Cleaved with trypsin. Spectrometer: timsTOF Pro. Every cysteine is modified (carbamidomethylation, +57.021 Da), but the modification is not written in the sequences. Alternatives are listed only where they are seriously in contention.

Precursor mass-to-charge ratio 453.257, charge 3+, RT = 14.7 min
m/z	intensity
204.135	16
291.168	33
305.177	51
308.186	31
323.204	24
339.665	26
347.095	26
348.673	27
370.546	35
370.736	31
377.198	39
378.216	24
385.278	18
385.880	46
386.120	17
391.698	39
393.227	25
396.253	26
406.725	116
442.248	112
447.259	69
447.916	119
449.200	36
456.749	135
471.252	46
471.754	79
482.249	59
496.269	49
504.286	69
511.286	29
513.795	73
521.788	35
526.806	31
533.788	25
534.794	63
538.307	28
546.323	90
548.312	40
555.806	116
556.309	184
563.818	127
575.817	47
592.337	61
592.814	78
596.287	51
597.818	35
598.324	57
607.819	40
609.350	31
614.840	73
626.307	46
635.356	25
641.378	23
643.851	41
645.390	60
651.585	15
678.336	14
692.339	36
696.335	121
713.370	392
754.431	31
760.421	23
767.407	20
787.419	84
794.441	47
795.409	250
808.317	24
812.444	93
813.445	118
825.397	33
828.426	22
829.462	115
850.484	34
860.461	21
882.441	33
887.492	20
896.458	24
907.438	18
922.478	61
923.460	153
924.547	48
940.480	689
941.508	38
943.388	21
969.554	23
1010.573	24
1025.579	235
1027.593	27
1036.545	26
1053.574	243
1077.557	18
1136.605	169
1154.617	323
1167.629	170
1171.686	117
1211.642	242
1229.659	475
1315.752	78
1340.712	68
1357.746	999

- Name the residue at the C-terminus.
  K (lysine).

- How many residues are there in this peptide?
  It has 12 residues.

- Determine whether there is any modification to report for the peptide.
  No modification to report.

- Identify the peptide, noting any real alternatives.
  ADRRVDVQITGK (very high)

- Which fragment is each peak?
  204.135 [y2], 305.177 [y3], 323.204 [y6 2+], 348.673 [b6-NH3 2+], 406.725 [b7 2+], 447.259 [parent-H2O 3+], 482.249 [b4-NH3], 546.323 [y5], 597.818 [b11-NH3 2+], 635.356 [y11-NH3 2+], 643.851 [y11 2+], 645.390 [y6], 696.335 [b6-NH3], 713.370 [b6], 760.421 [y7], 794.441 [b7-H2O], 795.409 [b7-NH3], 812.444 [b7], 922.478 [b8-H2O], 923.460 [b8-NH3], 940.480 [b8], 1025.579 [a9], 1036.545 [b9-NH3], 1053.574 [b9], 1136.605 [b10-H2O], 1154.617 [b10], 1171.686 [y10], 1211.642 [b11], 1357.746 [parent]

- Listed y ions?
  y2, y3, y5, y6, y7, y10 and y11.

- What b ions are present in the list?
  b6, b7, b8, b9, b10 and b11.

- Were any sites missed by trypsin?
  Missed after R3 and R4; count 2.

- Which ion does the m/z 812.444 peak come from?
  mz=812.444; ion=b7; description=the first 7 residues (ADRRVDV), charge 1+